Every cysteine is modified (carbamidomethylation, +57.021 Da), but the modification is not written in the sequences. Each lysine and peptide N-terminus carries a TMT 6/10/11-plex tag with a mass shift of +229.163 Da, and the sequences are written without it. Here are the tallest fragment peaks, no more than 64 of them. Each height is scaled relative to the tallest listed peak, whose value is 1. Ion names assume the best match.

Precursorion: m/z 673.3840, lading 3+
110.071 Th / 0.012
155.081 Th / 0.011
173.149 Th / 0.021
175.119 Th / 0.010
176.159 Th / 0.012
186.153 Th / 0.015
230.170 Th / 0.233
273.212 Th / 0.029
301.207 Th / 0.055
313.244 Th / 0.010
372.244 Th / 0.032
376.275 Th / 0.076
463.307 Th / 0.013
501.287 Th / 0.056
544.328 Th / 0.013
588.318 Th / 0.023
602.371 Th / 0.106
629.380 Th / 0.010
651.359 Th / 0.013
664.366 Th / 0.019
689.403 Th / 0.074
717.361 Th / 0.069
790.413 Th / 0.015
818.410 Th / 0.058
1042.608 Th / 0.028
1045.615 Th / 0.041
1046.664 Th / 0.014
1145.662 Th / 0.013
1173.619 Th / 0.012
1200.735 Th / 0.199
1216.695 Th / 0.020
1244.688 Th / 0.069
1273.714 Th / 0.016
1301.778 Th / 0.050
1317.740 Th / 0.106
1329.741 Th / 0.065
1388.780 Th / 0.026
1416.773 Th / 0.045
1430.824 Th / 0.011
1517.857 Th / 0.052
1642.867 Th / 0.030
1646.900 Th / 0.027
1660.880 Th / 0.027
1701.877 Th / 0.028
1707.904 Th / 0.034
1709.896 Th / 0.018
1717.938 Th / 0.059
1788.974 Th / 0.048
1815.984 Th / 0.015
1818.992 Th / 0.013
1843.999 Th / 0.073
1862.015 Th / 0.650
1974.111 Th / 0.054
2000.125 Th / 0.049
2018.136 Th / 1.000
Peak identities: whole tag 230.170, a(1) 273.212, b(1) 301.207, b(2) 372.244, y(1) 376.275, b(3) 501.287, b(4) 588.318, y(3) 602.371, y(4) 689.403, b(5) 717.361, a(6) 790.413, b(6) 818.410, y(5) 1046.664, y(7) 1200.735, y(8) 1301.778, b(9) 1329.741, a(10) 1388.780, b(10) 1416.773, y(9) 1430.824, y(10) 1517.857, b(12) 1642.867, y(11) 1646.900, y(12) 1717.938, prec 2018.136
Sequence: AAESETPGKSPEK - confident
Modifications: only the fixed ones | Theoretical neutral mass: 2017.1300 Da | Share of listed intensity explained: 62% | Protein's organism: Homo sapiens | Measured neutral mass: 2017.130 Da | Order not shown by the fragments: P7-G8, P11-E12

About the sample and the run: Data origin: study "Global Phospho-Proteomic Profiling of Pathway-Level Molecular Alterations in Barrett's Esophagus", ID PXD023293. Sample source (organism): Homo sapiens. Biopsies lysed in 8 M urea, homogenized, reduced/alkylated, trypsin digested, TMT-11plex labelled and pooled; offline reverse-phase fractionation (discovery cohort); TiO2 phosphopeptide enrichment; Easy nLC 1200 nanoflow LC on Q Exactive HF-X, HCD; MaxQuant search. Sample details: material: esophageal biopsy; multiplexed: Barrett's esophagus, paired adjacent normal and non-Barrett's control biopsies. Protein cleavage by trypsin. The measurements were made on Q Exactive HF-X. Processing: isotope clusters collapsed and converted to charge 1; other peaks left as measured.